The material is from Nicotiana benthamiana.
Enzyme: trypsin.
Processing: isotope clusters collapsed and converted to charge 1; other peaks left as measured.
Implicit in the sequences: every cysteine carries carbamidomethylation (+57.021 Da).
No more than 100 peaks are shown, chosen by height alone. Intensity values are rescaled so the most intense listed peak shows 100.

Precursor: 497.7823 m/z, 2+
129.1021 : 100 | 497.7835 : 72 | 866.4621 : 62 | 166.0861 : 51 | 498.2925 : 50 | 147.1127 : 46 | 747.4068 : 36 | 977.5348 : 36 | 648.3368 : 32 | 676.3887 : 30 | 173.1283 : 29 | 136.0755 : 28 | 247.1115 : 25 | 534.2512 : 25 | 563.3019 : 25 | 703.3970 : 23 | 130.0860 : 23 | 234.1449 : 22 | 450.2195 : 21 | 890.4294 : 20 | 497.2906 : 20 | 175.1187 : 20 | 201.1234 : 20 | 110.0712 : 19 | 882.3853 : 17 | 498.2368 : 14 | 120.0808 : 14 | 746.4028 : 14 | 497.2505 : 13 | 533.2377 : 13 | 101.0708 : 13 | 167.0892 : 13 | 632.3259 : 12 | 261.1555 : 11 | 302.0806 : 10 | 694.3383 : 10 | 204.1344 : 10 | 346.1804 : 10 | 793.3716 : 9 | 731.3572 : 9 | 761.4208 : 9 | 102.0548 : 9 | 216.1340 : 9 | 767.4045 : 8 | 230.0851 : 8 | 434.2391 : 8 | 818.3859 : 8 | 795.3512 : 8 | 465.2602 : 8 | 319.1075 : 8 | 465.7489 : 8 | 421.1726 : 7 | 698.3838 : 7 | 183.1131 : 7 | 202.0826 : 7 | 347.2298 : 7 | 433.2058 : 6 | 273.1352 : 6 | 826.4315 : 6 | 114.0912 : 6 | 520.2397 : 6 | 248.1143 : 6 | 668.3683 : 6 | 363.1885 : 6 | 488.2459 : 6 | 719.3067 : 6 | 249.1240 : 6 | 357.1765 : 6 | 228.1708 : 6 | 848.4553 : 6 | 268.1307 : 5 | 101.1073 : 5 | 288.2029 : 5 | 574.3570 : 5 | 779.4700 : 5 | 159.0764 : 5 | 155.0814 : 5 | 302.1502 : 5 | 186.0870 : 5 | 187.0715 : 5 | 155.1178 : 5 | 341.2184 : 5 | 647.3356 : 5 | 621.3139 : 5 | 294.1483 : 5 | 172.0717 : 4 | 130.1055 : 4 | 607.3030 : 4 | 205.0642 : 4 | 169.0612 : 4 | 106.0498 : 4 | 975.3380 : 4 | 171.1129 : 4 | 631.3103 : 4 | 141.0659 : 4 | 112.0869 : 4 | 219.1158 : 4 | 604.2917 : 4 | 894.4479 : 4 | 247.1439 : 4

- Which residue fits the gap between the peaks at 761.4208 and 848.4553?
  A residue mass of 87.0320, that of serine (S), matches the observed gap of 87.0345.

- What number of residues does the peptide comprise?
  Residues: 8.

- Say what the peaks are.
  - 101.0708: immonium Q
- 101.1073: a1
- 102.0548: immonium E
- 129.1021: y1-H2O
- 130.0860: y1-NH3
- 130.1055: y1-H2O iso1
- 136.0755: immonium Y
- 147.1127: y1
- 216.1340: y2-H2O
- 234.1449: y2
- 341.2184: QVL internal
- 347.2298: y3
- 357.1765: EQV internal
- 421.1726: YEQ internal
- 497.7835: parent^2
- 520.2397: YEQV internal
- 574.3570: y5
- 631.3103: b5-NH3
- 648.3368: b5
- 703.3970: y6
- 761.4208: b6
- 848.4553: b7
- 866.4621: y7

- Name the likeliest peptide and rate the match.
  KYEQVLSK 0.99

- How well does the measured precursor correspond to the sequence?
  With a calculated m/z of 497.7820, the error comes to +0.6 ppm.

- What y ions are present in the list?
  y1, y2, y3, y5, y6 and y7.

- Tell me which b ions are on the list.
  b5, b6 and b7.

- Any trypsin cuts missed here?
  The number of missed sites is 1: after K1.